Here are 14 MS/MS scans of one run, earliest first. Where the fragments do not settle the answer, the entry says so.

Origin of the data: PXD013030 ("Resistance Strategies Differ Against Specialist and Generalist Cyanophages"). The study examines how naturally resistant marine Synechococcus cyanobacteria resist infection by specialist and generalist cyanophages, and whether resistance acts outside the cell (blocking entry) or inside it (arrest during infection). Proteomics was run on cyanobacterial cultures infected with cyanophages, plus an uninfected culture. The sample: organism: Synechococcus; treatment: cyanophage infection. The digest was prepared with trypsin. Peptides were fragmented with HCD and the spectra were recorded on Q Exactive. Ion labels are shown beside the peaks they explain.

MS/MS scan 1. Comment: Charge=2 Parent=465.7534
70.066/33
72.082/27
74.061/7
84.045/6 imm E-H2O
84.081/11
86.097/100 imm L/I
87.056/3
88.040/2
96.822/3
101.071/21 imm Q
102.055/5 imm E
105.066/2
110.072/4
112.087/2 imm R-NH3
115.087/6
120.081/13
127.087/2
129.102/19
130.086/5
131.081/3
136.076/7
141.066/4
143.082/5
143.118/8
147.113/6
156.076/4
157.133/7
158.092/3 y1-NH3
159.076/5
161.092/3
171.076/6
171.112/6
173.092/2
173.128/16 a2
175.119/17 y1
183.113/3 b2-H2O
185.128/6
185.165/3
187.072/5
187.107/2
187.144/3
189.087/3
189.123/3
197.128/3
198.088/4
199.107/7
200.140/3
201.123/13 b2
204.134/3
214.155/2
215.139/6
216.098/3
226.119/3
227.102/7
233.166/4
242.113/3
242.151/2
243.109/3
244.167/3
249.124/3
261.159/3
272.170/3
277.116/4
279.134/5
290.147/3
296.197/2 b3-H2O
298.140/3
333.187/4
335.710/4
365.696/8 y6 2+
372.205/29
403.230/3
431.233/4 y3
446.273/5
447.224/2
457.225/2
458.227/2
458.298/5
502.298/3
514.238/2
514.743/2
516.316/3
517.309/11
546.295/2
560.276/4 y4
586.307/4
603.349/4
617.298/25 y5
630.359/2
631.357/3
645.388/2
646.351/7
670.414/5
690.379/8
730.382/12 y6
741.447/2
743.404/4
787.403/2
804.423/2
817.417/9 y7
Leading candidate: LSLGEQQR
How sure: 0.99
Modified residues: none
Elemental formula: C38H67N13O14
Calculated monoisotopic mass: 929.4930 Da
Matched intensity: 36%
Specificity: one end was not made by the enzyme

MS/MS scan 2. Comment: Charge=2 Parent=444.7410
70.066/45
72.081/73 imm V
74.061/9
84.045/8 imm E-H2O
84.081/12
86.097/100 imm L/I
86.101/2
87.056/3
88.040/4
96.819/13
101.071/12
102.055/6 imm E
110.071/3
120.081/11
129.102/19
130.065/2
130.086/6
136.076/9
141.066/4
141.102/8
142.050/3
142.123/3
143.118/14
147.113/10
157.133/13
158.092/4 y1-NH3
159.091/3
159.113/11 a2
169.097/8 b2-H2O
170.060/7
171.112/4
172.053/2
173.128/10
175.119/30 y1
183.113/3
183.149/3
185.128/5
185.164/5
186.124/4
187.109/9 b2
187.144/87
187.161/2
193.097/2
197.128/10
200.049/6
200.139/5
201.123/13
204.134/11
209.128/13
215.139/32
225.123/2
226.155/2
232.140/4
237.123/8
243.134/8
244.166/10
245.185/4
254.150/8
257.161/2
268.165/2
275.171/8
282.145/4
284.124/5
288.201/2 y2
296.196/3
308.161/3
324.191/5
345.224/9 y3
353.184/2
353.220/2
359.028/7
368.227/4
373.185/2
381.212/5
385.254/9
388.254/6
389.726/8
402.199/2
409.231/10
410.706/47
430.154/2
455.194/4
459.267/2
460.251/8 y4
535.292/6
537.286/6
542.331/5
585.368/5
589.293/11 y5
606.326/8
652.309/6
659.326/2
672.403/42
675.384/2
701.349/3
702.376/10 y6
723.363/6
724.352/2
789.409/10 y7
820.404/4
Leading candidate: VSLEN(deam)GLR
How sure: 0.95
Modified residues: deamidation on N5
Elemental formula: C37H65N11O14
Calculated monoisotopic mass: 887.4712 Da
Matched intensity: 30%

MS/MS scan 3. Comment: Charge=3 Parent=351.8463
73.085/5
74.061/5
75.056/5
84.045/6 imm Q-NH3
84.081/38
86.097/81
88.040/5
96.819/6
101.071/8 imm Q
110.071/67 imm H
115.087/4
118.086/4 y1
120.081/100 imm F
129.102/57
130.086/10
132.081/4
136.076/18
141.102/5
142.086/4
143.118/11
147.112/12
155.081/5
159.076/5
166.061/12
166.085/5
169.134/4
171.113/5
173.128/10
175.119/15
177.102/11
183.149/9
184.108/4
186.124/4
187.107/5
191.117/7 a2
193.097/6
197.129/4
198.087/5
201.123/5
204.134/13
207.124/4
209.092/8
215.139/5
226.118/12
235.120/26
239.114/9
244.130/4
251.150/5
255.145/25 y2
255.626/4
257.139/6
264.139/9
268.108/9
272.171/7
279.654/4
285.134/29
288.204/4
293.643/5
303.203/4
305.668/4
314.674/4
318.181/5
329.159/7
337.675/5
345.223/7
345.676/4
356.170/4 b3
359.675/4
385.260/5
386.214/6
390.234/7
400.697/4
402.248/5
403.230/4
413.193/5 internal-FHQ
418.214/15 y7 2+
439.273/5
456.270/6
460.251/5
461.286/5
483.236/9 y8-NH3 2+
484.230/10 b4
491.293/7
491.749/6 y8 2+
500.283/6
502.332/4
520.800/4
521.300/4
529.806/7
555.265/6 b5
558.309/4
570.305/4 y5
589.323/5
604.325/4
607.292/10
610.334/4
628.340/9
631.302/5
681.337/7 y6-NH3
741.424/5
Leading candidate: AFHQAFPHV
How sure: 0.85
Modified residues: none
Elemental formula: C51H68N14O11
Calculated monoisotopic mass: 1052.5192 Da
Matched intensity: 28%
Specificity: one end was not made by the enzyme

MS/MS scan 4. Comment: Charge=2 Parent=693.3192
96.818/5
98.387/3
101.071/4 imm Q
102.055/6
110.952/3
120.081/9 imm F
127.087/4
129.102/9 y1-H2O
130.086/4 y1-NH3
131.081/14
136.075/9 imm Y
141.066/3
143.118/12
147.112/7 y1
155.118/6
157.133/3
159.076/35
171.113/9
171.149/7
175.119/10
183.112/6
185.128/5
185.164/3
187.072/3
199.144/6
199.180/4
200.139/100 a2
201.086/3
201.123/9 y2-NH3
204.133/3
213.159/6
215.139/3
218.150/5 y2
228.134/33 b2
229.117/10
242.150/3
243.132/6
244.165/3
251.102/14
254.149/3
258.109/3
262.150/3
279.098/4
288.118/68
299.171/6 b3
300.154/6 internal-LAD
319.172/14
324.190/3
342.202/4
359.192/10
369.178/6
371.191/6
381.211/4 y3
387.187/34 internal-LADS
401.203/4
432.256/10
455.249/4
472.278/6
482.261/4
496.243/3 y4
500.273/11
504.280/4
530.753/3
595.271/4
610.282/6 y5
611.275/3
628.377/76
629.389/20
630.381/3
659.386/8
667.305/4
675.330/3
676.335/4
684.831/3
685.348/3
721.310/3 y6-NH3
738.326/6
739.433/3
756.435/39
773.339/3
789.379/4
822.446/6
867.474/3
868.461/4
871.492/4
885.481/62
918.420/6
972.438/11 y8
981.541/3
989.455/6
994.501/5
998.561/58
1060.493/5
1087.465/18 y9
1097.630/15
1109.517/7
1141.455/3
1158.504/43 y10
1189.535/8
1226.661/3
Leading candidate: (cam)-GLADSFQNDYAK
How sure: 0.70

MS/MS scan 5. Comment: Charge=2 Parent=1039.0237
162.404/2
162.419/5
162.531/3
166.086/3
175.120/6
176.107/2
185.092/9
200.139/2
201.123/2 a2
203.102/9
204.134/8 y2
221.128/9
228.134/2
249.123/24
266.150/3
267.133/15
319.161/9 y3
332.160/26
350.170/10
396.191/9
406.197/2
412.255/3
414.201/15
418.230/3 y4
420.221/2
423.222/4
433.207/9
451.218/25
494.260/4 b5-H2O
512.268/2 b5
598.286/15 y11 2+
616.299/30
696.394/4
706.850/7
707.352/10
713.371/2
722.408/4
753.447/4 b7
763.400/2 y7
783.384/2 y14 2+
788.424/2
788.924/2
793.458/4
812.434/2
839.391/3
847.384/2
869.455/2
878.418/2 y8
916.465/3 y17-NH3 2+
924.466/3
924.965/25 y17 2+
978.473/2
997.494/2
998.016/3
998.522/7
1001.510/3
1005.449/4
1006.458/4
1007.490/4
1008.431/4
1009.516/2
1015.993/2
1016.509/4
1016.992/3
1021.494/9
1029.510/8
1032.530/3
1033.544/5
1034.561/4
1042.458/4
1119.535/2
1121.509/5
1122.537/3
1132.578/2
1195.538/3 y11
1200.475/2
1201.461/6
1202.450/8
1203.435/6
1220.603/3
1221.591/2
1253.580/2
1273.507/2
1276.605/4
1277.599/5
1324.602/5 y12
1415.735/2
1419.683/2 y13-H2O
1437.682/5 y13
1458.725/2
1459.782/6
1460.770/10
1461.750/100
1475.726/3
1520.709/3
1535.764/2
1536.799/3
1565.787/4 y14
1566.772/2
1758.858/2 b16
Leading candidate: LDPSVKIETTDDTMLVN(deam)GK
How sure: 0.85
Modified residues: deamidation on N17
Elemental formula: C88H149N21O34S
Calculated monoisotopic mass: 2076.0297 Da
Matched intensity: 16%

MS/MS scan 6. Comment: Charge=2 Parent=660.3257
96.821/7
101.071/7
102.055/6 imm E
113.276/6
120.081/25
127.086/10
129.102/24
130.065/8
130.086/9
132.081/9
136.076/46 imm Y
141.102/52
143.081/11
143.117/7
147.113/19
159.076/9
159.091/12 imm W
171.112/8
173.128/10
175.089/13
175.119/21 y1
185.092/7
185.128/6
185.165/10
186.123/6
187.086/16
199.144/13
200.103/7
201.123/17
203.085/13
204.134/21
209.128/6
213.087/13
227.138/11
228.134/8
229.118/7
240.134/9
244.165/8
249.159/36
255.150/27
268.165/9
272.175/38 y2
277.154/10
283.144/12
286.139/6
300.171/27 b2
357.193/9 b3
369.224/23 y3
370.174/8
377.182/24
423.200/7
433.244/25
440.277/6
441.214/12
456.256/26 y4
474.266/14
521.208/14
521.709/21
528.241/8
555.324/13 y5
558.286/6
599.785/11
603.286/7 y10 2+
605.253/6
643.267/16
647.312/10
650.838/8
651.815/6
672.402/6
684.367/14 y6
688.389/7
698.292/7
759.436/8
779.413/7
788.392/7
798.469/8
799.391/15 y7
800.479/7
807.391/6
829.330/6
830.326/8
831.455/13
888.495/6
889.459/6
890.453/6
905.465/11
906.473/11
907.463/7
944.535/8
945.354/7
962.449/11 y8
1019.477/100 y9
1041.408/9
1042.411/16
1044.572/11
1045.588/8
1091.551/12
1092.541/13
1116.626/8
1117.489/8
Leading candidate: LWGYDEVSPPR at M+1
How sure: 0.99
Modified residues: none
Elemental formula: C61H87N15O18
Calculated monoisotopic mass: 1317.6354 Da
Matched intensity: 28%

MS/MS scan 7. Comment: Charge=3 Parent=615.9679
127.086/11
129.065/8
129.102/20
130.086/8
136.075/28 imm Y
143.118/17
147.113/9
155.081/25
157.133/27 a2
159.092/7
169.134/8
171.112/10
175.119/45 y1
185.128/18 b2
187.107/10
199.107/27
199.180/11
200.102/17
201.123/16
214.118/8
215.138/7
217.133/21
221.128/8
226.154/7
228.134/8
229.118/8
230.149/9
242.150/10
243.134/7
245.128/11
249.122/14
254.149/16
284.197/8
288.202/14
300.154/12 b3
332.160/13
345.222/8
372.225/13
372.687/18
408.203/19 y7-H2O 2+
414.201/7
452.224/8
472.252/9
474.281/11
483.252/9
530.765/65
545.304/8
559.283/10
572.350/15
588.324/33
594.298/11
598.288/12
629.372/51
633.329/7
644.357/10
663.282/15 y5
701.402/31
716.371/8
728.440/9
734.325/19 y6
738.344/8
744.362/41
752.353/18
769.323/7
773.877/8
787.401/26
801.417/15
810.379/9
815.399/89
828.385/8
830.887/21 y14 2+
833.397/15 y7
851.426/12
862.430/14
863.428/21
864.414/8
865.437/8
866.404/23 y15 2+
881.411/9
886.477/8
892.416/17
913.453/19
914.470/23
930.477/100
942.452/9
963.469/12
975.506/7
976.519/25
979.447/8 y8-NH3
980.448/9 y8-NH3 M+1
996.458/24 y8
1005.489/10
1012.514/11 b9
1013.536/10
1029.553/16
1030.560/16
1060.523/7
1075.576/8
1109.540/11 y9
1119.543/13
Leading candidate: LADLADHLYVANQMDR at M+1
How sure: 0.99
Modified residues: none
Elemental formula: C79H125N23O26S
Calculated monoisotopic mass: 1843.8887 Da
Matched intensity: 19%

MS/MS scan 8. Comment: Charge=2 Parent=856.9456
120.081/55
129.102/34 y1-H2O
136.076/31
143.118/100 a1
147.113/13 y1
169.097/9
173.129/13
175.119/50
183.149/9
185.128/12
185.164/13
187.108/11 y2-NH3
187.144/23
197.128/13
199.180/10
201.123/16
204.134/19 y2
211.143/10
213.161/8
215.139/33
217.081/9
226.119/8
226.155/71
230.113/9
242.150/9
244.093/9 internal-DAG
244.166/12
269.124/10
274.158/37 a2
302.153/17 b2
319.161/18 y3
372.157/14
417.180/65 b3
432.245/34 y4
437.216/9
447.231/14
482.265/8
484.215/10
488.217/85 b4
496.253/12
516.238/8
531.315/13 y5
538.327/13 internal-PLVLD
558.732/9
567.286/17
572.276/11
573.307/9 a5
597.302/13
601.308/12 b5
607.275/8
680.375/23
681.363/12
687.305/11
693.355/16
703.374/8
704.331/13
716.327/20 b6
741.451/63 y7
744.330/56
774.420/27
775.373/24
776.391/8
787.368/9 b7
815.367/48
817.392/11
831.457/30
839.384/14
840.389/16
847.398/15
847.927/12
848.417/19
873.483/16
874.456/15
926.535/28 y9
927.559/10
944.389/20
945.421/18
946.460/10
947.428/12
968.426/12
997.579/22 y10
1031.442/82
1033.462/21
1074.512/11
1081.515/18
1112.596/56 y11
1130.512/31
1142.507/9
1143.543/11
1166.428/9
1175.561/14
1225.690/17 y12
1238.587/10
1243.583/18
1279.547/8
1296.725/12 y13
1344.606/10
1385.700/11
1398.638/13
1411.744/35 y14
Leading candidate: (cam)-LMDAIDAGQPLVLDGK
How sure: 0.60
Other candidates: LM(cam)DAIDAGQPLVLDGK (confidence 0.10)
The site of the modification is ambiguous.

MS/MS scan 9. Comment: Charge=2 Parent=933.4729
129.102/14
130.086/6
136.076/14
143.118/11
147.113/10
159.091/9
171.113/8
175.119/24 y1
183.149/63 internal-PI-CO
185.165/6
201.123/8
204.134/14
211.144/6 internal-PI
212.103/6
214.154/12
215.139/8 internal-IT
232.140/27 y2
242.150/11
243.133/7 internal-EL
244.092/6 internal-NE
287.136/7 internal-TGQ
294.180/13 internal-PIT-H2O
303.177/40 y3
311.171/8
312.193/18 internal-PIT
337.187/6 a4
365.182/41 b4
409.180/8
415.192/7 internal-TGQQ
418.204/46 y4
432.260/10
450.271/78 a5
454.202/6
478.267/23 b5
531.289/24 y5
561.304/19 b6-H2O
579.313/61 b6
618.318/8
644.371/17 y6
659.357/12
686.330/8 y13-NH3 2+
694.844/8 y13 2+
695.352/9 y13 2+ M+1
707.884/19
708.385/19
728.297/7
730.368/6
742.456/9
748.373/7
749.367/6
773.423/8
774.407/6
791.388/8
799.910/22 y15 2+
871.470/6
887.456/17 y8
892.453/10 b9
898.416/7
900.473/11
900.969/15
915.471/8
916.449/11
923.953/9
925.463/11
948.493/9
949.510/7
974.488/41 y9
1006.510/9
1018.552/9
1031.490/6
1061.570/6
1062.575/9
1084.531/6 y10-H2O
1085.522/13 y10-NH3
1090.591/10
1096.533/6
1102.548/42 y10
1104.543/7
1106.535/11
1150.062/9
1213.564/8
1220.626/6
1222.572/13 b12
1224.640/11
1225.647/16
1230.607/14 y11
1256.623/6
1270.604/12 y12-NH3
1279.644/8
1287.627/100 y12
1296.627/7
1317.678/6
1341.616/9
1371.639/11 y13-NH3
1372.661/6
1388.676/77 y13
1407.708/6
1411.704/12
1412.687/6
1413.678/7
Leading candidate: LN(-nh3)GPITGQQSNELLDAGR
How sure: 0.70

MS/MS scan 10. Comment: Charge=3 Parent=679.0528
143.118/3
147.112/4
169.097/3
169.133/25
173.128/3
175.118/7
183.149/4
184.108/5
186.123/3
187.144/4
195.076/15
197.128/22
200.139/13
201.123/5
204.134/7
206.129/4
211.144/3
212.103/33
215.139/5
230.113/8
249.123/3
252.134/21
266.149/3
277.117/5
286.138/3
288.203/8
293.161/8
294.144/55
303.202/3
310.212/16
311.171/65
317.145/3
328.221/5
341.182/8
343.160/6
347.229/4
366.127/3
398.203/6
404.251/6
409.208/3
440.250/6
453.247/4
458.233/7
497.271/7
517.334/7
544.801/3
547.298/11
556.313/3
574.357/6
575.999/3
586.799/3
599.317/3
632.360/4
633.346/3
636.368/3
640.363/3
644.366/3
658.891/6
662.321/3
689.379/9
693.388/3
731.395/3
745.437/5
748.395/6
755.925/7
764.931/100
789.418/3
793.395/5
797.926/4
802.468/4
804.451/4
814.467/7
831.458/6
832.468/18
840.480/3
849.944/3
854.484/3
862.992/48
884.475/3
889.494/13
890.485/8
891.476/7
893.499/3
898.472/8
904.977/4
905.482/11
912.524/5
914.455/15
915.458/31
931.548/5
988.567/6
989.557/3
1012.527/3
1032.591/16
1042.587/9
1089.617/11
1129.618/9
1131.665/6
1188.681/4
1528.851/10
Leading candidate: unassigned

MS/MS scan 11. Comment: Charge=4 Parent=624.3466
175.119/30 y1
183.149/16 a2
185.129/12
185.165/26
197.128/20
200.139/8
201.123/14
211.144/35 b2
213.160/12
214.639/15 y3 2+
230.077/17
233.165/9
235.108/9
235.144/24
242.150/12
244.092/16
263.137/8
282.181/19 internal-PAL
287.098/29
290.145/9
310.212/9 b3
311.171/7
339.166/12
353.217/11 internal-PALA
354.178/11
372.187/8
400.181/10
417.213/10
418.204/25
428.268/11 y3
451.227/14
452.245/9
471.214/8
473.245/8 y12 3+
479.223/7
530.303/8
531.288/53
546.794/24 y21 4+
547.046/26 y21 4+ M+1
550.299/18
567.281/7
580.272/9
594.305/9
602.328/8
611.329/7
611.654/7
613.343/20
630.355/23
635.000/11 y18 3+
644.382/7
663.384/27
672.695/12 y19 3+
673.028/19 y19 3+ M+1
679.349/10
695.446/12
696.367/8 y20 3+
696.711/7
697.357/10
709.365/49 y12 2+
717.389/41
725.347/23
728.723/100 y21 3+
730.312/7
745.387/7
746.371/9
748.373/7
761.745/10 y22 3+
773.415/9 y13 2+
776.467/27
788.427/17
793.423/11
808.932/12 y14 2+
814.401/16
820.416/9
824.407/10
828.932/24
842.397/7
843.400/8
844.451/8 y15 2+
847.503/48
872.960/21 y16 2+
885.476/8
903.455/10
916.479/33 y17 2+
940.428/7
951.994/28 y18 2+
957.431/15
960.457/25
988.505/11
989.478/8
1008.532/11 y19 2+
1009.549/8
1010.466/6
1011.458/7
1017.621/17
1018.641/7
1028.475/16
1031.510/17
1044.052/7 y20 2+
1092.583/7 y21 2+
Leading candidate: IPVPALASGAAKPGELMAYLDRPR at M+1
How sure: 0.99
Modified residues: none
Elemental formula: C112H185N31O31S
Calculated monoisotopic mass: 2492.3573 Da
Matched intensity: 35%

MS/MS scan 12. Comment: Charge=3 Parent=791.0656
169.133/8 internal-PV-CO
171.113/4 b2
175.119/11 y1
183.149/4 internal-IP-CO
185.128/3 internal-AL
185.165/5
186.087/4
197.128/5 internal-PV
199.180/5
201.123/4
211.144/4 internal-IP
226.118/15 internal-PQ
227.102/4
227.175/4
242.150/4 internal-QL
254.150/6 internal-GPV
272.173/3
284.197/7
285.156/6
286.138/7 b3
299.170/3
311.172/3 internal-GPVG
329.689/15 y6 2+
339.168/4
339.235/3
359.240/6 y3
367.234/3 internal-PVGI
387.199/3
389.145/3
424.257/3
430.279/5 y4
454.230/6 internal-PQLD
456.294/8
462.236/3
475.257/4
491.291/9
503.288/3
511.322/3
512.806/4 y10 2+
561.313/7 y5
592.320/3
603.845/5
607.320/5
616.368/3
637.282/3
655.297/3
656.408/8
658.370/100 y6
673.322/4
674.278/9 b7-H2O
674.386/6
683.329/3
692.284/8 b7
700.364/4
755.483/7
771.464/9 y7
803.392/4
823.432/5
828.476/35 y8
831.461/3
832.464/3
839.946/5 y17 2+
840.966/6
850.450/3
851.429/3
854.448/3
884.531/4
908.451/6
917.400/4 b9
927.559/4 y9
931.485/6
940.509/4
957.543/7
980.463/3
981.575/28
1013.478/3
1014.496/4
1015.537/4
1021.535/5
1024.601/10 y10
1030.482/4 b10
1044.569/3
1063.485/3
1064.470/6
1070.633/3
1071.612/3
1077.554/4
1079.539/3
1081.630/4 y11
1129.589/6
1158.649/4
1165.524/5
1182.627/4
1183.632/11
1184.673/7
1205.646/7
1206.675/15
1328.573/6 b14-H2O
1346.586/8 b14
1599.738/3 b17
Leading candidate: LGDDGSFPQLDGSGPVGIPMAALR at M+1
How sure: 0.99
Modified residues: none
Elemental formula: C103H164N28O34S
Calculated monoisotopic mass: 2369.1685 Da
Matched intensity: 49%

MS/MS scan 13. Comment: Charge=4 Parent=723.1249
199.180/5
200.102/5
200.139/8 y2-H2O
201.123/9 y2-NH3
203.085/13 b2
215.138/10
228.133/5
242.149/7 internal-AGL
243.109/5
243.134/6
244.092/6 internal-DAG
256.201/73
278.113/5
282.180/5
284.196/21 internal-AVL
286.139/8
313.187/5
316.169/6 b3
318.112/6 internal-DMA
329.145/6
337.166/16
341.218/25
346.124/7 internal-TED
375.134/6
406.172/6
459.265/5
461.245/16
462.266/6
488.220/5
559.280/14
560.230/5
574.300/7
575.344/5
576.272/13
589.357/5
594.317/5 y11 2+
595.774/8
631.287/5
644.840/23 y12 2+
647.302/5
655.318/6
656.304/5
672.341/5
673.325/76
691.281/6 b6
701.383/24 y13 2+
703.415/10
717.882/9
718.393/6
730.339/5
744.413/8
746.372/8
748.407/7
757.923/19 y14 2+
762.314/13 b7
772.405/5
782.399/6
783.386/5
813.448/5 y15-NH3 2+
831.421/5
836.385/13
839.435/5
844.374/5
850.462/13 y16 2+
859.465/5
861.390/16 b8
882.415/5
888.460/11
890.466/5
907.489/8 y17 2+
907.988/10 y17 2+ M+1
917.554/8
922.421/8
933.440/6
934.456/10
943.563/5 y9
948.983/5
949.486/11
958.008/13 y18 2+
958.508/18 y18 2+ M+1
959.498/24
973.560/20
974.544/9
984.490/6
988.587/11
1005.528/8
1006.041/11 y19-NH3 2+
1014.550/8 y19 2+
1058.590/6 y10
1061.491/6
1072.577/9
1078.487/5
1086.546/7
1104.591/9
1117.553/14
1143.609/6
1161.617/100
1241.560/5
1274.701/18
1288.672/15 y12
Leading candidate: AMLEDMAVLTNGQLITEDAGLKLENAK at M+1
How sure: 0.98
Modified residues: none
Elemental formula: C123H210N32O43S2
Calculated monoisotopic mass: 2887.4671 Da
Matched intensity: 27%

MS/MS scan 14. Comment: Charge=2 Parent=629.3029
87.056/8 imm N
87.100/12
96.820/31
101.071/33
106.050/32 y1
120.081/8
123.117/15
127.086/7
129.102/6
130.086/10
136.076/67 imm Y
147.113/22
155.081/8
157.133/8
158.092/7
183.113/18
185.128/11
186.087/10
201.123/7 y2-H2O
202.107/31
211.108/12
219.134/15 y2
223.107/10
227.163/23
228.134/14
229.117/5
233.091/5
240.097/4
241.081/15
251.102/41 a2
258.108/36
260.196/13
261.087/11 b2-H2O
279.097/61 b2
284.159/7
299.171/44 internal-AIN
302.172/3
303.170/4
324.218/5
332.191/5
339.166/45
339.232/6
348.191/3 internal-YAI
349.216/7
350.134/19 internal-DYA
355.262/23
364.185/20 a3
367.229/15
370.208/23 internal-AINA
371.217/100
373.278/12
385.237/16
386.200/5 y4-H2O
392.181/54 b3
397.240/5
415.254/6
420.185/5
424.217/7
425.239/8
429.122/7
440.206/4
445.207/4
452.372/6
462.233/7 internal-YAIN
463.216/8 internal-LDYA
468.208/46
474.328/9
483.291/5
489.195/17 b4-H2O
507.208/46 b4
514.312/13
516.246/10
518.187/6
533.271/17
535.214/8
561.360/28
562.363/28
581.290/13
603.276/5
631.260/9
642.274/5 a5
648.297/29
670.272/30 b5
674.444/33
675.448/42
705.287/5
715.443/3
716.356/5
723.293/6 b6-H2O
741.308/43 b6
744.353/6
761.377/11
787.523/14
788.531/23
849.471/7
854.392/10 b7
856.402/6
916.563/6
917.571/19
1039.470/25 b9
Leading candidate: (fo)-SYLDYAINALS
How sure: 0.70
Other candidates: S(fo)YLDYAINALS (confidence 0.20)
The site of the modification is ambiguous.